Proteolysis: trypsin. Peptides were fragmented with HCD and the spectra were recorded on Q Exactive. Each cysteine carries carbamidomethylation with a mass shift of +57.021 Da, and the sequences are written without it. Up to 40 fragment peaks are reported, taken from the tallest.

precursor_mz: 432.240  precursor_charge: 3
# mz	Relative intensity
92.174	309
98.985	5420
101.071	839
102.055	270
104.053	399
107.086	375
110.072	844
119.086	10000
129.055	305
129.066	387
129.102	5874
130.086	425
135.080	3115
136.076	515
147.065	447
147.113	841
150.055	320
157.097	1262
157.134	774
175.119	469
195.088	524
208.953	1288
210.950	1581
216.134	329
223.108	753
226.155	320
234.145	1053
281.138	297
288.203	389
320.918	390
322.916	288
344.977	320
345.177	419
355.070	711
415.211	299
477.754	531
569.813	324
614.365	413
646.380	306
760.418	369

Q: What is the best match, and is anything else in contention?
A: GVAIGHNAVIESK (prob. 0.99)

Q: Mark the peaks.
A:
m/z 102.06: imm. E
m/z 110.07: imm. H
m/z 129.10: a2+
m/z 130.09: y1-NH3+
m/z 147.11: y1+
m/z 157.10: b2+
m/z 216.13: y2-H2O+
m/z 234.15: y2+
m/z 345.18: y3-H2O+
m/z 477.75: y9++
m/z 569.81: y11++
m/z 646.38: y6+
m/z 760.42: y7+